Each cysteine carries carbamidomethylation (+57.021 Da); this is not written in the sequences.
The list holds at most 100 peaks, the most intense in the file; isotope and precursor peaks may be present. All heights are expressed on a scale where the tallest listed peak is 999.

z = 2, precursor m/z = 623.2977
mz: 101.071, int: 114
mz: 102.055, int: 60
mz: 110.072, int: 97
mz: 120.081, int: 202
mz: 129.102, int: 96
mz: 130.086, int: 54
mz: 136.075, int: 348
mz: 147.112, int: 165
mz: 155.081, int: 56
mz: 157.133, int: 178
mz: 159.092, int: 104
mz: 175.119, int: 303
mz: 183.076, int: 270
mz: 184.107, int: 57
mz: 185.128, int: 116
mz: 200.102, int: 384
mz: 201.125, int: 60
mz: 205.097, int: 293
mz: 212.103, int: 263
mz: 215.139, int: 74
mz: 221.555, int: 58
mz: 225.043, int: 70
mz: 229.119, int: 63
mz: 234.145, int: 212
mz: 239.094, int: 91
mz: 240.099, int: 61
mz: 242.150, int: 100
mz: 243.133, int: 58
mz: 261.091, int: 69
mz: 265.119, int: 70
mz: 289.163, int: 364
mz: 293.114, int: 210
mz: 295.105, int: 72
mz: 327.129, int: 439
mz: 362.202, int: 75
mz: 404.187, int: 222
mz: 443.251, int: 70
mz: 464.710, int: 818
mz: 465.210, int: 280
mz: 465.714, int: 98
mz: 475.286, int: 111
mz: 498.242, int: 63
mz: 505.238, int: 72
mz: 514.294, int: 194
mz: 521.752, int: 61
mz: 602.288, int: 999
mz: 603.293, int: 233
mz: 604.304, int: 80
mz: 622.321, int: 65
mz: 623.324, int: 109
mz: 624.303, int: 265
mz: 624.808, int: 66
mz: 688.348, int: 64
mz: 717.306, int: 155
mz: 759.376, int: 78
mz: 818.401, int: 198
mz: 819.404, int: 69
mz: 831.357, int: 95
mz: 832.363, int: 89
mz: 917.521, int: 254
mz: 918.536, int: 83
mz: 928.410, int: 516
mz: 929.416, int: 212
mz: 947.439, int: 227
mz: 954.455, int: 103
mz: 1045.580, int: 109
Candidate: FGLPNDPTN[+0.9840]GGR
Confidence: 99%
Elemental formula: C53H80N16O19 | Calculated monoisotopic mass: 1244.5786 Da | Mass error: +1.8 ppm | Matched intensity: 50% | Cleavages seen: 9 of 11 | Measured neutral mass: 1244.581 Da | Order not fixed by the main ion series: F1-G2
Peak assignments:
175.119 → y1+
289.163 → y3+
404.187 → y4+
505.238 → y5+
602.288 → y6+
717.306 → y7+
831.357 → y8+
928.410 → y9+
464.710 → y9++
205.097 → b2+
184.107 → internal PN-CO
212.103 → internal PN
327.129 → internal PND
120.081 → imm(F)
465.210 → y9++ iso1
465.714 → y9++ iso2
603.293 → y6+ iso1
832.363 → y8+ iso1
929.416 → y9+ iso1

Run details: The proteins were cleaved with trypsin. Instrument used: Q Exactive HF. Fragmentation used: HCD.